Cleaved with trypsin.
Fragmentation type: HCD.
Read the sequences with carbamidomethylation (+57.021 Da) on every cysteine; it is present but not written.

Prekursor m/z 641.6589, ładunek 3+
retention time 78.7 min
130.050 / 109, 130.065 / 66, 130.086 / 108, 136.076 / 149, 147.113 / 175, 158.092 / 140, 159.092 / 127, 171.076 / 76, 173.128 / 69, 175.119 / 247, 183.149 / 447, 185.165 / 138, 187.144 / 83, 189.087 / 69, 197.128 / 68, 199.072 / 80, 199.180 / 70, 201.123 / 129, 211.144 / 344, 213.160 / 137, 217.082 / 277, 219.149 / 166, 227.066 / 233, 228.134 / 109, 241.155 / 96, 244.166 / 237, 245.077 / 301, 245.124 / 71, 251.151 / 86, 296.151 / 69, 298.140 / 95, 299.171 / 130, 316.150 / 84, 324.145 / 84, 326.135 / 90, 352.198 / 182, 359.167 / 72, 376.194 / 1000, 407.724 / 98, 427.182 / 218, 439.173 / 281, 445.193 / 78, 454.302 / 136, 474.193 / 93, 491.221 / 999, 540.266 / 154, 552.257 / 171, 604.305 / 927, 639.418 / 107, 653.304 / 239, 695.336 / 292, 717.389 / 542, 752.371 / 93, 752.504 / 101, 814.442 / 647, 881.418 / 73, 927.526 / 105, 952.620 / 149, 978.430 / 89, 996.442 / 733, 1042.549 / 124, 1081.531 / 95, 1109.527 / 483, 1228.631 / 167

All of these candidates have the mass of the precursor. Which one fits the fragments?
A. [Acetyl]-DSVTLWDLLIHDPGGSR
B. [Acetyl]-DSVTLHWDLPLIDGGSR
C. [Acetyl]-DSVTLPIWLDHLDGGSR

B; [Acetyl]-DSVTLHWDLPLIDGGSR. Compare the matched b and y ions: 4 for A, 16 for B and 6 for C.

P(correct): 99%
Peaks accounted for: 130.05 -> a1; 158.09 -> y1-NH3; 159.09 -> imm. W; 173.13 -> int. VT-CO; 175.12 -> y1; 183.15 -> int. LP-CO; 201.12 -> int. VT; 211.14 -> int. LP; 217.08 -> a2; 227.07 -> b2-H2O; 245.08 -> b2; 245.12 -> y2-NH3; 251.15 -> int. LH; 296.15 -> int. HW-CO; 316.15 -> a3; 324.15 -> int. HW; 326.14 -> b3-H2O; 352.20 -> int. TLH; 359.17 -> y4-NH3; 376.19 -> y4; 407.72 -> y8++; 427.18 -> b4-H2O; 439.17 -> int. HWD; 445.19 -> b4; 474.19 -> y5-NH3; 491.22 -> y5; 540.27 -> b5-H2O; 552.26 -> int. LHWD; 604.31 -> y6; 695.34 -> b6; 717.39 -> y7; 814.44 -> y8; 881.42 -> b7; 927.53 -> y9; 978.43 -> b8-H2O; 996.44 -> b8; 1042.55 -> y10; 1081.53 -> a9; 1109.53 -> b9; 1228.63 -> y11